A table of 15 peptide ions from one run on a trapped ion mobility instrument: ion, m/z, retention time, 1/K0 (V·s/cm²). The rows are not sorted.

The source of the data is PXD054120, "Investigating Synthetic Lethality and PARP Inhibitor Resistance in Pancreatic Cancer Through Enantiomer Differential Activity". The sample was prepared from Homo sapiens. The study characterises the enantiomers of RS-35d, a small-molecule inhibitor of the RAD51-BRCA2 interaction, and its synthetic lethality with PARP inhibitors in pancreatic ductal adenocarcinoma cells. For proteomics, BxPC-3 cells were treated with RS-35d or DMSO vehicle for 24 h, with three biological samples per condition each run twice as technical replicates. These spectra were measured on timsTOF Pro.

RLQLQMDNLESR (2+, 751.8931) RT 28.4 min; 1/K0 = 1.014
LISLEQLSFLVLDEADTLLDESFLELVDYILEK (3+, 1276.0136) RT 59.0 min; 1/K0 = 1.209
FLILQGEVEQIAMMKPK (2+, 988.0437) RT 47.7 min; 1/K0 = 1.304
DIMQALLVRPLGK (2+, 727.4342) RT 45.6 min; 1/K0 = 1.050
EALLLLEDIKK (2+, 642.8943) RT 38.6 min; 1/K0 = 0.995
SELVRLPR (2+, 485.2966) RT 19.0 min; 1/K0 = 0.841
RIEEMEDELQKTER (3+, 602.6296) RT 23.4 min; 1/K0 = 0.882
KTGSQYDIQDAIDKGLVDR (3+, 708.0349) RT 33.8 min; 1/K0 = 0.930
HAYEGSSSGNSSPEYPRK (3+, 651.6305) RT 12.7 min; 1/K0 = 0.902
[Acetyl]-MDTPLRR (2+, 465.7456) RT 23.9 min; 1/K0 = 0.813
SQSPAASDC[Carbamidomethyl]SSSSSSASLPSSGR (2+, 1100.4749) RT 18.9 min; 1/K0 = 1.172
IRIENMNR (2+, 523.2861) RT 16.6 min; 1/K0 = 0.848
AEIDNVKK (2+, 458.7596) RT 11.2 min; 1/K0 = 0.813
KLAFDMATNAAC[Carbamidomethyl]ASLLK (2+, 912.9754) RT 39.2 min; 1/K0 = 1.215
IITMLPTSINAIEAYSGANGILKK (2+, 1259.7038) RT 50.6 min; 1/K0 = 1.404